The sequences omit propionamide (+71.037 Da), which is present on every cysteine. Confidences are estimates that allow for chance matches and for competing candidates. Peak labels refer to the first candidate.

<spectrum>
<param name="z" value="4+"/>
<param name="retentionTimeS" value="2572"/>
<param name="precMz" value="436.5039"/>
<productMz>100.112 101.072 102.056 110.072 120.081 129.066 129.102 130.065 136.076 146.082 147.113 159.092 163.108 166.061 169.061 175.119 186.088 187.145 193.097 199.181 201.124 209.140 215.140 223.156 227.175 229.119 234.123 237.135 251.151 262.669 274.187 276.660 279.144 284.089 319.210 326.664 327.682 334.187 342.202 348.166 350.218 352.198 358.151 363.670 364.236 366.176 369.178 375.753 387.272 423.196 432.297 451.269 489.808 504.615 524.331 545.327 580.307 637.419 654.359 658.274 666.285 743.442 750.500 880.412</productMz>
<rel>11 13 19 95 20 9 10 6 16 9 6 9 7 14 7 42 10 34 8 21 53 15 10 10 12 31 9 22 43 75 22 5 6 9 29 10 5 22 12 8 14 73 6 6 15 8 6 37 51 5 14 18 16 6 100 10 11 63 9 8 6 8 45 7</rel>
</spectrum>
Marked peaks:
mz,ion
101.072,imm(Q)
102.056,imm(E)
110.072,imm(H)
175.119,y1
186.088,int(GQ)
187.145,a2
199.181,int(IL-CO)
201.124,int(VE-CO)
209.140,int(HV-CO)
215.140,b2
223.156,int(IH-CO)
227.175,int(IL)
229.119,int(VE)
237.135,int(HV)
251.151,int(IH)
262.669,y4++
274.187,y2
319.210,y5++
334.187,b3-H2O
342.202,int(DIL)
348.166,int(HVE-H2O)
350.218,int(IHV)
352.198,b3
364.236,int(LLH)
366.176,int(HVE)
375.753,y6++
387.272,y3
423.196,int(HVEG)
432.297,y7++
451.269,b4
489.808,y8++
524.331,y4
545.327,y9-NH3++
580.307,b5
637.419,y5
750.500,y6
880.412,b8
Candidates:
- TIHVEGQDILLHIVR (prob. 50%)
- TIHVEGQDILLHLVR (prob. 50%)

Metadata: Proteins were digested with trypsin. Analysis was carried out on Q Exactive.